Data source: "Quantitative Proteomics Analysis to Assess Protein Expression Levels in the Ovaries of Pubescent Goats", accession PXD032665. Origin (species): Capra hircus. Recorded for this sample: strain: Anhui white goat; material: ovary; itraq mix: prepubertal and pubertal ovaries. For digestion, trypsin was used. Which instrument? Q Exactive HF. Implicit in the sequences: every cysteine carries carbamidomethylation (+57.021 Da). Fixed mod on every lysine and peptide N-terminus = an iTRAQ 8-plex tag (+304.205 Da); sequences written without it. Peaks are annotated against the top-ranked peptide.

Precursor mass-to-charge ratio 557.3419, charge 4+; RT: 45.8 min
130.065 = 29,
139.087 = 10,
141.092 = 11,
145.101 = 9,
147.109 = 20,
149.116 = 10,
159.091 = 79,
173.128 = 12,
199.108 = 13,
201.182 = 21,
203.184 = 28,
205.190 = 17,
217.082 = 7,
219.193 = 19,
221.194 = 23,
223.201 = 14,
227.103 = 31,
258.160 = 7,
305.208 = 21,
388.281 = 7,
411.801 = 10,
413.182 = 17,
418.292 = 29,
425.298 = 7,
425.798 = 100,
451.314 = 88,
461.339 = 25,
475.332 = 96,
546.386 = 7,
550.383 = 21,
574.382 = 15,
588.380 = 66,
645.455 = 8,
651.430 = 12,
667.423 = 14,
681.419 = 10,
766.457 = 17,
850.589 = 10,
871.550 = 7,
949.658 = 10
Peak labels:
- 451.31: y1
- 550.38: y2
- 651.43: y3
- 766.46: y4
- 418.29: b1
- 850.59: b2
- 425.80: b2++
- 949.66: b3
- 475.33: b3++
- 588.38: b5++
- 681.42: b6++
- 199.11: int(PE-CO)
- 217.08: int(DT)
- 227.10: int(PE)
- 413.18: int(PEW)
- 159.09: imm(W)
- 305.21: whole tag
Rank 1: LKVPEWVDTVK
Assignment confidence: 99%
Modifications: only the fixed ones
Formula: C83[13C]21H172N23[15N]3O26
Monoisotopic mass: 2225.3552 Da
Bonds covered: 9 of 10
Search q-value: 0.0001
Stretches of unproven order: P4-E5